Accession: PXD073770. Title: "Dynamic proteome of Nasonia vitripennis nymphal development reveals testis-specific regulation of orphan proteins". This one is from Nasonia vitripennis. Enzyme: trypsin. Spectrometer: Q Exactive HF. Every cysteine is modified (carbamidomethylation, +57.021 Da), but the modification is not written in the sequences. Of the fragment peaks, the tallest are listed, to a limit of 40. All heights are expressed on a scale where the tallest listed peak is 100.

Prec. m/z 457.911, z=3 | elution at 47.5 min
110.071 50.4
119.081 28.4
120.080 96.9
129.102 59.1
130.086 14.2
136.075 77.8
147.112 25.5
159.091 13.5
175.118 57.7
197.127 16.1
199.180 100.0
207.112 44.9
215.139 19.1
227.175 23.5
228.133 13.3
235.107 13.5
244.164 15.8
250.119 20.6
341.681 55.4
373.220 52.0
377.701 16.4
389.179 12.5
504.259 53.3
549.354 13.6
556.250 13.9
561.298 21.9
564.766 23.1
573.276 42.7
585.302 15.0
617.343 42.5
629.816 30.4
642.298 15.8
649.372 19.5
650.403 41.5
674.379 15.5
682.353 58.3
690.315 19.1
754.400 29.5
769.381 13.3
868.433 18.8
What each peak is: y1 +R at 175.118, y3 +PT at 373.220, y4 +M at 504.259, y5 +L at 617.343, y6 +H at 754.400, y6 2+ at 377.701, y7 +N at 868.433, y9 2+ +NY at 573.276, y10 2+ +L at 629.816, b2 +IL at 227.175, y9-NH3 2+ at 564.766, a2 at 199.180, internal LN at 228.133, imm H at 110.071, imm Y at 136.075
Sequences that fit:
1. ILNYNHLMPTR (0.99)
Modifications: none | Molecular formula: C61H98N18O16S | Bonds covered: 8 of 10 | Protein: 60S ribosomal protein L27 (100114558, A0A7M7G4V9) | Position in protein: 74-84 | Measured neutral mass: 1370.711 Da